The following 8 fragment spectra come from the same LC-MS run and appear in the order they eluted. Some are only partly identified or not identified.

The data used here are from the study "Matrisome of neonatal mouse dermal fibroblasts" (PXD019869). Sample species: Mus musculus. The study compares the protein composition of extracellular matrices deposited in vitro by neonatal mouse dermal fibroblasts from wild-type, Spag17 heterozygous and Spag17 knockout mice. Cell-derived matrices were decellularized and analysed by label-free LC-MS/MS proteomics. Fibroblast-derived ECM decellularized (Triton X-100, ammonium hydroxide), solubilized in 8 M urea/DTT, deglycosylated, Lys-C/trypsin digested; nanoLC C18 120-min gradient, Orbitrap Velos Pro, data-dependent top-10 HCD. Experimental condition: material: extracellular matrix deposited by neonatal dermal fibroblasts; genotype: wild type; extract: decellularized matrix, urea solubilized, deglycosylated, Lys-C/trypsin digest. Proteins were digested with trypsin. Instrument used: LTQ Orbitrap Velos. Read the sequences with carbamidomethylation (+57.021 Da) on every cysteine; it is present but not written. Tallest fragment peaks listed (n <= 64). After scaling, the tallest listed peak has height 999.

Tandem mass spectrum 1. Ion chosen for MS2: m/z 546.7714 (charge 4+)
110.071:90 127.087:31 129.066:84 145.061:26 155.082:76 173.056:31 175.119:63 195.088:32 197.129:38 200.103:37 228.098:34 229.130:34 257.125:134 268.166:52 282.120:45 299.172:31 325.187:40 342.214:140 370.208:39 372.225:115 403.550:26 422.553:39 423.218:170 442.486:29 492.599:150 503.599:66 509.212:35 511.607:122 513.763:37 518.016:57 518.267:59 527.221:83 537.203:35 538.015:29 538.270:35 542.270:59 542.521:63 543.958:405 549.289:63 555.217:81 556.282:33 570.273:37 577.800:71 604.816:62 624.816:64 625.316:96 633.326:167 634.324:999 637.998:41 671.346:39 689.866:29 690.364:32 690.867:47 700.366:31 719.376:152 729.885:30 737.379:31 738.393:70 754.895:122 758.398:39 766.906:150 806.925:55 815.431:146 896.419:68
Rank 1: DGTSGHPGPIGPP[Oxidation]GPRGNRGER
Confidence: 30%
Other candidates: none found
Measured neutral mass: 2183.056 Da
Interpreted peaks: 110.071 Imm-H, 145.061 a2, 173.056 b2, 175.119 y1, 268.166 internal GPI, 282.120 internal SGH, 325.187 internal GPIG, 403.550 y11(3+), 422.553 y12(3+), 492.599 y14(3+), 511.607 y15(3+), 518.016 y21(4+), 518.267 y21(4+) iso1, 527.221 a6, 537.203 b6-H2O, 542.270 precursor-H2O(4+), 542.521 precursor-NH3(4+), 543.958 y16(3+), 555.217 b6, 604.816 y11(2+), 624.816 y12-NH3(2+), 625.316 y12-NH3(2+) iso1, 633.326 y12(2+), 671.346 y20(3+), 689.866 y13(2+), 690.364 y13(2+) iso1, 690.867 y13(2+) iso2, 729.885 y14-NH3(2+), 738.393 y14(2+), 758.398 y15-NH3(2+), 766.906 y15(2+), 806.925 y16-NH3(2+), 815.431 y16(2+)

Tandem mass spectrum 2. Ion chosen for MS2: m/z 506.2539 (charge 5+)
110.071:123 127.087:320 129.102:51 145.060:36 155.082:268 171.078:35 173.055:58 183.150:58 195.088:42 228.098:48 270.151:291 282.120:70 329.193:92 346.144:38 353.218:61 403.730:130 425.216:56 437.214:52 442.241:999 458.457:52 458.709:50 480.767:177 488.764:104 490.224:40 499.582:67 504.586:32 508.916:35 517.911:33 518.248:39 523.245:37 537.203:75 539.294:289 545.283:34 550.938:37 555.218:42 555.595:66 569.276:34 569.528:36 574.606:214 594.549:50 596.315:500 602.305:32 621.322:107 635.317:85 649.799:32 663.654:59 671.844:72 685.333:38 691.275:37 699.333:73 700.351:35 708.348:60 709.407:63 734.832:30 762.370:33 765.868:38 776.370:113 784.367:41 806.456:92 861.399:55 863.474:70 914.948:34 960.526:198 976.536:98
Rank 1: GPVGPHGPP[Oxidation]GKDGTSGHP[Oxidation]GPIGPP[Oxidation]GPR
Confidence: 35%
Other candidates: GPVGPHGP[Oxidation]P[Oxidation]GKDGTSGHPGPIGPP[Oxidation]GPR 30%; GPVGPHGPP[Oxidation]GKDGTSGH[Oxidation]PGPIGPP[Oxidation]GPR 5%
Measured neutral mass: 2526.233 Da
Interpreted peaks (best match): 110.071 Imm-H, 127.087 a2, 145.060 internal SG, 155.082 b2, 171.078 internal P[Oxidation]G, 173.055 internal DG, 195.088 internal HG, 270.151 y5(2+), 282.120 internal SGH, 329.193 y3, 403.730 y8(2+), 425.216 y4-NH3, 442.241 y4, 488.764 y10(2+), 517.911 b17(3+), 518.248 b17(3+) iso1, 539.294 y5, 545.283 b6, 555.595 b18(3+), 574.606 b19(3+), 596.315 y6, 602.305 b7, 663.654 b22(3+), 699.333 b16-NH3(2+), 708.348 y15(2+), 765.868 y16(2+), 776.370 b17(2+), 806.456 y8, 861.399 b19(2+), 863.474 y9, 914.948 y19(2+)

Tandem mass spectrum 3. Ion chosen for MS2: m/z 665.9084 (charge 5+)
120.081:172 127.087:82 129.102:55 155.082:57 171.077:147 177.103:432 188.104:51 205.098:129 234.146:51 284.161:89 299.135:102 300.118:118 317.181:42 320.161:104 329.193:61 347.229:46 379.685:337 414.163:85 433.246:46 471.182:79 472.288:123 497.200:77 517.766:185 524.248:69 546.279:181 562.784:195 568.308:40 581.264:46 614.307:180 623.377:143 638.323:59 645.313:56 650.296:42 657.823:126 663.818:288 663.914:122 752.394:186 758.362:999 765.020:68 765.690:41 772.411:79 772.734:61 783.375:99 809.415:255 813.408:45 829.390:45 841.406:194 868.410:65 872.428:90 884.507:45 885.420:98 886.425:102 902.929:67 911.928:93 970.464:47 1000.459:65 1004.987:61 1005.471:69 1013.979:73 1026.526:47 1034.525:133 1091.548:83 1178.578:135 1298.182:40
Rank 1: GFSGLDGAKGDAGPAGPKGEP[Oxidation]GSP[Oxidation]GENGAP[Oxidation]GQMGPR
Confidence: 35%
Other candidates: none found
Measured neutral mass: 3324.506 Da
Interpreted peaks: 120.081 Imm-F, 177.103 a2, 205.098 b2, 299.135 internal P[Oxidation]GQ, 300.118 internal GEP[Oxidation], 329.193 y3, 379.685 y7(2+), 414.163 internal P[Oxidation]GEN, 471.182 internal P[Oxidation]GENG, 645.313 y6, 650.296 y13(2+), 758.362 y7, 829.390 y8, 872.428 b10-H2O, 885.420 b20(2+), 886.425 y9, 970.464 b22(2+), 1000.459 y10, 1005.471 b11, 1013.979 b23(2+)

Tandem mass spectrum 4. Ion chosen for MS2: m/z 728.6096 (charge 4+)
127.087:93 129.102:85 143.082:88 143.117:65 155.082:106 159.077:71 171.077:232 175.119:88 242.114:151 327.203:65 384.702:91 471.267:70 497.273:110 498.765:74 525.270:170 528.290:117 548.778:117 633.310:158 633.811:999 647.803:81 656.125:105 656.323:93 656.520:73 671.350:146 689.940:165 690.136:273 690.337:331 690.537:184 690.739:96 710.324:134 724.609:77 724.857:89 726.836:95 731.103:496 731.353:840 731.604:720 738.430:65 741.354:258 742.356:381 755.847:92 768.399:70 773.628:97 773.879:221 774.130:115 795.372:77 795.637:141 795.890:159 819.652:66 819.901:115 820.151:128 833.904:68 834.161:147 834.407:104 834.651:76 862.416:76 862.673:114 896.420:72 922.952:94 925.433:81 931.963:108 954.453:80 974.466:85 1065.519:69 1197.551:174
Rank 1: no reliable match
Measured neutral mass: 2910.409 Da

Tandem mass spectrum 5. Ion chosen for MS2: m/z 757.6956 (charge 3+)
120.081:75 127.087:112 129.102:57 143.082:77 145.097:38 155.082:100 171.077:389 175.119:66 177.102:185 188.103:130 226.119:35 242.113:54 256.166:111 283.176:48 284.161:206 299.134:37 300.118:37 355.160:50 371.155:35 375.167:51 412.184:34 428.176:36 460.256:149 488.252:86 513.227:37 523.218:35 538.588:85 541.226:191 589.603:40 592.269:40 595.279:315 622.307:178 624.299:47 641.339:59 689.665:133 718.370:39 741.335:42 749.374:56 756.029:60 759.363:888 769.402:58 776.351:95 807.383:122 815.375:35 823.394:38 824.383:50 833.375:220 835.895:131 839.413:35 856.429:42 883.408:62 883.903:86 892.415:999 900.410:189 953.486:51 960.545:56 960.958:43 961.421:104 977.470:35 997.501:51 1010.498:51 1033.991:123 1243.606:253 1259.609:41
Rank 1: GFP[Oxidation]GLP[Oxidation]GPSGEPGKQGPSGSSGER
Confidence: 75%
Other candidates: none found
Measured neutral mass: 2270.065 Da
Interpreted peaks: 120.081 Imm-F, 127.087 internal GP-CO, 143.082 internal P[Oxidation]G-CO, 155.082 internal GP, 171.077 internal P[Oxidation]G, 175.119 y1, 177.102 a2, 242.113 internal GPS, 283.176 internal PGK, 284.161 internal P[Oxidation]GL, 299.134 internal GPSG, 355.160 internal P[Oxidation]GPS, 371.155 internal PSGE, 375.167 b4, 412.184 internal P[Oxidation]GPSG, 460.256 a5, 488.252 b5, 541.226 internal P[Oxidation]GPSGE, 592.269 y6, 622.307 y13(2+), 689.665 y22(3+), 776.351 y8, 807.383 y17(2+), 833.375 y9, 835.895 y18(2+), 883.408 y19-H2O(2+), 883.903 y19-NH3(2+), 892.415 y19(2+), 977.470 y21(2+), 1033.991 y22(2+), 1243.606 y13

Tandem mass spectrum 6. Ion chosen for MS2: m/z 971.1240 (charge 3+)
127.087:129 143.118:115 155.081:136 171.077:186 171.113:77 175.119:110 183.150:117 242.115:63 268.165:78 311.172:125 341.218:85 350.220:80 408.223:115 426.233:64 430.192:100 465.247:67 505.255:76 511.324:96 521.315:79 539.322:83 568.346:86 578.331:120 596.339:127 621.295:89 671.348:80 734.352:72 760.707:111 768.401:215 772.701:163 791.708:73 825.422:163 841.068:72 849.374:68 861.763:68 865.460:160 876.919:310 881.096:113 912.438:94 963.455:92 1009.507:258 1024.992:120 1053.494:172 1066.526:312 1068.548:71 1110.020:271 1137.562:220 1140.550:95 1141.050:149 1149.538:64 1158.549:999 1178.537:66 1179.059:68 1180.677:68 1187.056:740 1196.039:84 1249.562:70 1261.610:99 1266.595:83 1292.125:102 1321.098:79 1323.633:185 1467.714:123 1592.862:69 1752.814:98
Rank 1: GPIVM[Oxidation]ELQTYRYHGHSMSDPGISYR at M+1
Confidence: 25%
Other candidates: SRGTMPQPGAWPGASCAETPAREAGAAAR 15%
Measured neutral mass: 2910.350 Da (M+1 peak)
Interpreted peaks (best match): 127.087 a2, 155.081 b2, 175.119 y1, 268.165 b3, 963.455 y16(2+), 1110.020 b19(2+), 1149.538 b20-H2O(2+), 1158.549 b20(2+), 1178.537 b21-NH3(2+), 1187.056 b21(2+), 1249.562 y11, 1467.714 b12

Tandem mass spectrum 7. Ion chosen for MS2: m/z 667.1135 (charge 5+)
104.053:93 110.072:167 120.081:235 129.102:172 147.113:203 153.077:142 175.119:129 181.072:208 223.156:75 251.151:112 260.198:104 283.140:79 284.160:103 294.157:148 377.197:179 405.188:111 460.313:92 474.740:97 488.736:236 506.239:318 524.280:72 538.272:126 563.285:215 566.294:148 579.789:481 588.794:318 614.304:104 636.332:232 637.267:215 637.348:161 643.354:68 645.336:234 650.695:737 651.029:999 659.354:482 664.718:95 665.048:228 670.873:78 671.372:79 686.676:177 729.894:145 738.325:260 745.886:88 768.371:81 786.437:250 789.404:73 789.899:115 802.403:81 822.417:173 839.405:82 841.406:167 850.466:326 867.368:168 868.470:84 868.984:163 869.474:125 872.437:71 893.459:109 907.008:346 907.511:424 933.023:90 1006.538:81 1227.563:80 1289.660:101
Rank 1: YRFLSN[Deamidated]GHVTIPGQQDKDMFQETMEAMR at M+1
Confidence: 85%
Other candidates: none found
Measured neutral mass: 3330.531 Da (M+1 peak)
Interpreted peaks: 104.053 Imm-M, 110.072 Imm-H, 120.081 Imm-F, 175.119 y1, 283.140 internal PGQ, 294.157 internal GHV, 377.197 y3, 488.736 b8(2+), 506.239 y4, 538.272 b9(2+), 579.789 b10-H2O(2+), 588.794 b10(2+), 636.332 b11-H2O(2+), 645.336 b11(2+), 686.676 b18(3+), 738.325 y6, 839.405 b7, 867.368 y7, 1289.660 b11

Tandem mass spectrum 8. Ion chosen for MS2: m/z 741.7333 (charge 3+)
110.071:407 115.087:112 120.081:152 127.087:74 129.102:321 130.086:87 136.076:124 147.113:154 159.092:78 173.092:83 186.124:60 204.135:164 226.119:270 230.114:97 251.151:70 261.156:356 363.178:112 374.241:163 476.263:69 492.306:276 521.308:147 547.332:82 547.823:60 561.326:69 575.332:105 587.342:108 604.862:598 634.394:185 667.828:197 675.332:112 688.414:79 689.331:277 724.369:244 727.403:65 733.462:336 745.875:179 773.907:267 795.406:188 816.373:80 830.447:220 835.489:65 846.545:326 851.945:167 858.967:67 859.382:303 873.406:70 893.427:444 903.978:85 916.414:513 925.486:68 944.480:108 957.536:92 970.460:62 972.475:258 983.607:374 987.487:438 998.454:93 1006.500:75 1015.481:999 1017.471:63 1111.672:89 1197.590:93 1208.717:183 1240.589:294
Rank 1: [Carbamyl]-SAGSRIEDGVPQHLVLFLGGK
Confidence: 45%
Other candidates: none found
Measured neutral mass: 2222.178 Da
Interpreted peaks: 110.071 Imm-H, 120.081 Imm-F, 129.102 y1-H2O, 130.086 y1-NH3, 147.113 y1, 186.124 y2-H2O, 204.135 y2, 226.119 internal PQ, 251.151 internal HL, 261.156 y3, 363.178 internal PQH, 374.241 y4, 476.263 internal PQHL, 492.306 y9(2+), 521.308 y5, 547.823 y10-NH3(2+), 575.332 internal PQHLV, 604.862 y11(2+), 634.394 y6, 688.414 internal PQHLVL, 689.331 b13(2+), 733.462 y7, 745.875 b14(2+), 795.406 b15(2+), 846.545 y8, 851.945 b16(2+), 916.414 b9, 925.486 b17(2+), 983.607 y9, 987.487 a10, 998.454 b10-NH3, 1015.481 b10, 1111.672 y10, 1208.717 y11, 1240.589 b12